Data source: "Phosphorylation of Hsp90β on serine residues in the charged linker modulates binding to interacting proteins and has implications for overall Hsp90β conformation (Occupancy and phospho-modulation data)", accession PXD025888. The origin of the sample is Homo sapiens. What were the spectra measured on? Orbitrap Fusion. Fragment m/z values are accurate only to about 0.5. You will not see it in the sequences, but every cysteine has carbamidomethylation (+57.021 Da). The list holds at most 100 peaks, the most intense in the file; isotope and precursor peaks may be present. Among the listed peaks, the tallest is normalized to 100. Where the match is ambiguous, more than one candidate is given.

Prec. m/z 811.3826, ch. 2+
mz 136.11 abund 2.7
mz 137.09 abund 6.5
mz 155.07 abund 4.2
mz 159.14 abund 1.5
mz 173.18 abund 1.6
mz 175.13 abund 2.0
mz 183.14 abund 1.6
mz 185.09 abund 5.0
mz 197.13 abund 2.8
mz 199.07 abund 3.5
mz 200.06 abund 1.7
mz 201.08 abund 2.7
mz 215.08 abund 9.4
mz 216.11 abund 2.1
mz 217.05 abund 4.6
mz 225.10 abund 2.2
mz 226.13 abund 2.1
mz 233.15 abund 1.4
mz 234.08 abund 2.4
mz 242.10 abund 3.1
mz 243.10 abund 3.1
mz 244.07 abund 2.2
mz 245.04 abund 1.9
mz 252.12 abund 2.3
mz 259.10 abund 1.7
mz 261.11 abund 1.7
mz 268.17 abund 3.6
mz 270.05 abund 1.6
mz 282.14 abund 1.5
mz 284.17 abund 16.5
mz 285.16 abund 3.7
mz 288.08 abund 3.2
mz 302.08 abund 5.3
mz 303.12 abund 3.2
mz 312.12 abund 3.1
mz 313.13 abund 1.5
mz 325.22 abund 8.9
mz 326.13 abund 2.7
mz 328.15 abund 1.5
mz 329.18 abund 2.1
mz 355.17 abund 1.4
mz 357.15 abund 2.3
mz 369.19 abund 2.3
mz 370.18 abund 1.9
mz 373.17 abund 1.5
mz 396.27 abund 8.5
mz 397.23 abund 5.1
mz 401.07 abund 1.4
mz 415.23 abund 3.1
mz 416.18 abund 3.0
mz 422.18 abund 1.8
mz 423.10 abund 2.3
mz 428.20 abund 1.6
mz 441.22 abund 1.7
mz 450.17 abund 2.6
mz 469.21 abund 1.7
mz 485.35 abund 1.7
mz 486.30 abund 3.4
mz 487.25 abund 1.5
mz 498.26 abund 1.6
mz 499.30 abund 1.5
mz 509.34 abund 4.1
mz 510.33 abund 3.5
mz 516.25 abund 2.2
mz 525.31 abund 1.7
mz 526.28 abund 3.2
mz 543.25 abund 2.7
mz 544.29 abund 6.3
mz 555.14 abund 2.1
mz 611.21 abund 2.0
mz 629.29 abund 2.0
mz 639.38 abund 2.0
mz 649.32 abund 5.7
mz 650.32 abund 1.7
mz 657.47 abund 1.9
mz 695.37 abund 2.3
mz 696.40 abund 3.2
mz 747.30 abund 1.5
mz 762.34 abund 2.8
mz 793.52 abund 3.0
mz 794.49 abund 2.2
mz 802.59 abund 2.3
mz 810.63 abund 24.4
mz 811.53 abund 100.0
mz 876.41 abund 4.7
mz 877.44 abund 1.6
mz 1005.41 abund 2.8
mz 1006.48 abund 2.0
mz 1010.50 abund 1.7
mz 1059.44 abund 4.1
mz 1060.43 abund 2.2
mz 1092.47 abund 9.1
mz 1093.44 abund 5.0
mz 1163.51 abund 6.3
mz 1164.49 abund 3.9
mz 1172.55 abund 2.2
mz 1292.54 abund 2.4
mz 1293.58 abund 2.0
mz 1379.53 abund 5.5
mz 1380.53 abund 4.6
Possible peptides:
1. EISEASENIYSDVR(+10.01): 99%
Modified residues: a heavy SILAC label on R14; Calculated monoisotopic mass: 1620.7507 Da; Precursor mass error: -0.0 ppm; Bond coverage: 11 of 13
What each peak is: y_1 = 185.09, y_2 = 284.17, y_4 = 486.30, y_5 = 649.32, y_6 = 762.34, y_7 = 876.41, y_8 = 1005.41, y_9 = 1092.47, y_10 = 1163.51, y_11 = 1292.54, y_12 = 1379.53, b_2 = 243.10, y_4-17 = 469.21, b_2-18 = 225.10, b_3-18 = 312.12, b_4-18 = 441.22, a_2 = 215.08, a_3 = 302.08, precursor-18^2 = 802.59, imm(Y) = 136.11, y_4 13C = 487.25, y_5 13C = 650.32, y_7 13C = 877.44, y_8 13C = 1006.48, y_9 13C = 1093.44, y_10 13C = 1164.49, y_11 13C = 1293.58, y_12 13C = 1380.53